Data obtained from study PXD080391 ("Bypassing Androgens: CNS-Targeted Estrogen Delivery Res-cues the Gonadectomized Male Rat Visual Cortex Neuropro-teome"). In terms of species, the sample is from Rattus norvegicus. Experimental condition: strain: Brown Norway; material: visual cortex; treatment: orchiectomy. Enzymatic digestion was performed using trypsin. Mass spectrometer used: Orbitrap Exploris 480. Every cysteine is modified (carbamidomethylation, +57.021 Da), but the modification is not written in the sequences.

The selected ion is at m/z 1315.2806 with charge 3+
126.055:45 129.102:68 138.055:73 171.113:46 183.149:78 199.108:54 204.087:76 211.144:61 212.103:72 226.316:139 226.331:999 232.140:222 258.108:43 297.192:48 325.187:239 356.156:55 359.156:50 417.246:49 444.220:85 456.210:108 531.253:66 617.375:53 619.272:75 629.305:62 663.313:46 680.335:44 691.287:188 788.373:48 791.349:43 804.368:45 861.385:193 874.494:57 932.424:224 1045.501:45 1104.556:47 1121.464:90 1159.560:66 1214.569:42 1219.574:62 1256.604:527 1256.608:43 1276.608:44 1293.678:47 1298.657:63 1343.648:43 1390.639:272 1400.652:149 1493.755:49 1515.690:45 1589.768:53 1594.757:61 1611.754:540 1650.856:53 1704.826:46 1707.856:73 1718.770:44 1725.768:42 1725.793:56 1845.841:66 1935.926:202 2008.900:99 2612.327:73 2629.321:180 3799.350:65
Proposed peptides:
1. GLVPLHWADDDGNPTEQYPLNPNGSPGGIAGICSPDGR [0.99]
Modified residues: only the fixed ones | Precursor error: -0.8 ppm | Explained intensity: 61% | Bonds covered: 23 of 37 | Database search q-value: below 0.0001 | Protein: Phosphoribosylformylglycinamidine synthase (Pfas, D4AB17) | Location: 1252-1289 | Measured neutral mass: 3942.820 Da | Order taken from the database: G1-L2, V3-H6, W7-A8, P14-Q17, P19-L20, P22-N23, P35-D36, G37-R38
Annotation: 171.113 b2, 183.149 internal PL-CO, 199.108 internal PT, 211.144 internal PL, 212.103 internal NP, 232.140 y2, 258.108 internal EQ, 325.187 internal PLN, 356.156 internal PNGS, 359.156 internal TEQ, 444.220 y4, 456.210 internal PTEQ, 531.253 y5, 617.375 b6, 619.272 internal PTEQY, 663.313 y14-H2O^2, 691.287 y6, 804.368 y7, 861.385 y8, 874.494 b8, 932.424 y9, 1045.501 y10, 1104.556 b10, 1159.560 y12, 1219.574 b11, 1256.604 y13, 1276.608 b12, 1343.648 y14, 1390.639 b13, 1400.652 y15, 1611.754 y17, 1725.793 y18, 1845.841 b17, 1935.926 y20, 2008.900 b18